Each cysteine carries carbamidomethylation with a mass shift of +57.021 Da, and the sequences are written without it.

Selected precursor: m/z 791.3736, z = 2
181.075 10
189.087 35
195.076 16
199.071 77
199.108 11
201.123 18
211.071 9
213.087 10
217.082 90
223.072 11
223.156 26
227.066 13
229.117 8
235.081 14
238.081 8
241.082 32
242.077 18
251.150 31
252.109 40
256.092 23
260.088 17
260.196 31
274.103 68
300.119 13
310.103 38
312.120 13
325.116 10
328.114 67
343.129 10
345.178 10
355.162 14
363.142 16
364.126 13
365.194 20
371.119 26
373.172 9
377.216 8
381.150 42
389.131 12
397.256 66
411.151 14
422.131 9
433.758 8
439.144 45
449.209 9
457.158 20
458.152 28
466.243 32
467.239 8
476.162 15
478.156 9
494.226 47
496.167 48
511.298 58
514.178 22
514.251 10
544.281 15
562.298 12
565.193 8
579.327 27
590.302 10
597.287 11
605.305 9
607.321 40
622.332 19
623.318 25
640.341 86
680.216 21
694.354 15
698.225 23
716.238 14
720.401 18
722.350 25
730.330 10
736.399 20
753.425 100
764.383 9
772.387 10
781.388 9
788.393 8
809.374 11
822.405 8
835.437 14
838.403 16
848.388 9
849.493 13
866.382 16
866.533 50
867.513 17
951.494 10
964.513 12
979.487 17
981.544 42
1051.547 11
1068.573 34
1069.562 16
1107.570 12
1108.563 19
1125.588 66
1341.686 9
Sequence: [-17.0265]-QESEGSDLLENHIK
How sure: 99%
PTMs: cyclisation to pyroglutamate on the N-terminus; Theoretical neutral mass: 1580.7318 Da; Mass error: +0.5 ppm; Protein match: Intermembrane lipid transfer protein VPS13C (VPS13C, Q709C8); Residues: 3612-3625; Species: Homo sapiens; Observed mass: 1580.733 Da; Residues whose order the peaks leave open: Q1-E2, I13-K14
Assignments:
y2 +IK	260.196
y3 +H	397.256
y4 +N	511.298
y5 +E	640.341
y6 +L	753.425
y7++ +L	433.758
y8 +D	981.544
y9 +S	1068.573
y10 +G	1125.588
b2 +[-17.0265]-QE	241.082
b3 +S	328.114
b4 +E	457.158
b5 +G	514.178
b7 +SD	716.238
y5-H2O	622.332
y5-NH3	623.318
y6-NH3	736.399
y8-NH3	964.513
y9-NH3	1051.547
y10-H2O	1107.570
y10-NH3	1108.563
b2-H2O	223.072
b3-H2O	310.103
b4-H2O	439.144
b5-H2O	496.167
b7-H2O	698.225
a2	213.087
a3	300.119
internal ES-CO	189.087
internal ES-H2O	199.071
internal DL-CO	201.123
internal ES	217.082
internal HI-CO	223.156
internal DL	229.117
internal GSD-H2O	242.077
internal HI	251.150
internal NH	252.109
internal SEG-H2O	256.092
internal GSD	260.088
internal SEG	274.103
internal ENH-H2O	363.142
internal NHI	365.194
internal GSDL	373.172
internal ENH	381.150
internal EGSD	389.131

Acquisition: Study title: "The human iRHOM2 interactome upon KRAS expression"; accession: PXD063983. The sample derives from Homo sapiens. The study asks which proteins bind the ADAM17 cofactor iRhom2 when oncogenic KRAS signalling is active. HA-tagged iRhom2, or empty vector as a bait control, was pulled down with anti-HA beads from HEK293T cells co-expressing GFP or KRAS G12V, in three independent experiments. Recorded for this sample: material: cells (anti-HA immunoprecipitate); genotype: empty vector; treatment: KRAS G12V expression; medium: DMEM high glucose with 10% FBS; extract: anti-HA pull-down, on-bead tryptic digest. enzyme=trypsin. Instrument used: Q Exactive. Fragmentation used: HCD.